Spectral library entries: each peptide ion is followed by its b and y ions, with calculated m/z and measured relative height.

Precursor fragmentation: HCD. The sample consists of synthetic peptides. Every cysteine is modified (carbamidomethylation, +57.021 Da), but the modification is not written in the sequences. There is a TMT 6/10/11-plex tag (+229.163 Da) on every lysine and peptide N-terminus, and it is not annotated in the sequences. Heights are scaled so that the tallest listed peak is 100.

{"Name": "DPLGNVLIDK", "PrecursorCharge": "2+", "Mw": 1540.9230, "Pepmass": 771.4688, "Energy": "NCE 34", "peakList": [[345.1971, 100, "b1"], [376.2757, 70, "y1"], [442.2499, 3, "b2"], [491.3027, 21, "y2"], [555.3340, 13, "b3"], [599.3738, 11, "y9++"], [604.3867, 16, "y3"], [612.3555, 7, "b4"], [717.4708, 24, "y4"], [726.3984, 16, "b5"], [816.5392, 8, "y5"], [825.4668, 17, "b6"], [930.5822, 4, "y6"], [938.5508, 14, "b7"], [987.6036, 11, "y7"], [1051.6349, 10, "b8"], [1100.6876, 3, "y8"], [1166.6619, 29, "b9"], [1197.7405, 54, "y9"]]}

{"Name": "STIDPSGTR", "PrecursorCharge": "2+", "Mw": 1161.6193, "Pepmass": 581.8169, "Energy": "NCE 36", "peakList": [[175.1190, 8, "y1"], [259.1401, 1, "y5++"], [317.2022, 5, "b1"], [418.2499, 7, "b2"], [517.2729, 100, "y5"], [531.3340, 6, "b3"], [646.3609, 71, "b4"], [830.4457, 2, "b6"], [846.4316, 2, "y8"], [887.4672, 1, "b7"]]}

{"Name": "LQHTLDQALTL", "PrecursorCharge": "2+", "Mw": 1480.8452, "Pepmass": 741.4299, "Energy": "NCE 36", "peakList": [[132.1019, 2, "y1"], [233.1496, 11, "y2"], [343.2543, 7, "b1"], [411.7554, 11, "b5++"], [469.2689, 68, "b6++"], [471.3128, 13, "b2"], [533.2982, 100, "b7++"], [568.8167, 60, "b8++"], [608.3718, 16, "b3"], [625.3588, 2, "b9++"], [675.8826, 2, "b10++"], [709.4194, 14, "b4"], [822.5035, 6, "b5"], [937.5305, 17, "b6"], [1065.5890, 7, "b7"], [1136.6261, 6, "b8"], [1249.7102, 1, "b9"]]}

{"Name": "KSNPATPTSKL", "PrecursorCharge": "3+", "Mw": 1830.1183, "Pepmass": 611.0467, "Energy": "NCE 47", "peakList": [[294.2177, 6, "b1++"], [337.7337, 13, "b2++"], [394.7552, 100, "b3++"], [443.2816, 32, "b4++"], [478.8001, 30, "b5++"], [489.3598, 13, "y2"], [529.3240, 6, "b6++"], [576.3918, 22, "y3"], [587.4281, 10, "b1"], [674.4601, 4, "b2"], [677.4395, 21, "y4"], [774.4922, 35, "y5"], [788.5031, 24, "b3"], [875.5400, 7, "y6"], [885.5558, 4, "b4"], [946.5771, 2, "y7"], [956.5930, 4, "b5"], [1043.6299, 3, "y8"], [1057.6406, 3, "b6"]]}

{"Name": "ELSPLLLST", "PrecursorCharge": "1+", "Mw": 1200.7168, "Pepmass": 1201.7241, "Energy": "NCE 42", "peakList": [[207.0975, 1, "y2"], [359.2128, 100, "b1"], [472.2969, 48, "b2"], [559.3289, 50, "b3"], [656.3817, 7, "b4"], [769.4657, 18, "b5"], [882.5498, 4, "b6"]]}

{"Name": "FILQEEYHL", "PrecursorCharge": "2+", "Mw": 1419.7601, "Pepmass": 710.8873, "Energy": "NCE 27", "peakList": [[269.1608, 100, "y2"], [377.2386, 10, "b1"], [432.2242, 26, "y3"], [490.3227, 10, "b2"], [561.2667, 7, "y4"], [603.4067, 12, "b3"], [645.3400, 94, "b8++"], [690.3093, 3, "y5"], [731.4653, 14, "b4"], [818.3679, 2, "y6"], [860.5079, 14, "b5"], [931.4520, 3, "y7"], [989.5505, 47, "b6"], [1044.5360, 2, "y8"], [1152.6139, 61, "b7"]]}

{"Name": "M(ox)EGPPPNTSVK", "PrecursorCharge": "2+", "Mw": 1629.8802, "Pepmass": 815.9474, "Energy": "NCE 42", "peakList": [[376.2757, 100, "y1"], [377.2056, 16, "b1"], [437.7634, 5, "y6++"], [475.3441, 33, "y2"], [486.2898, 31, "y7++"], [506.2482, 12, "b2"], [534.8162, 9, "y8++"], [562.3762, 41, "y3"], [563.2697, 18, "b3"], [660.3224, 6, "b4"], [663.4238, 24, "y4"], [777.4668, 11, "y5"], [874.5195, 39, "y6"], [971.5723, 48, "y7"], [1068.6251, 19, "y8"], [1125.6465, 13, "y9"], [1254.6891, 4, "y10"]]}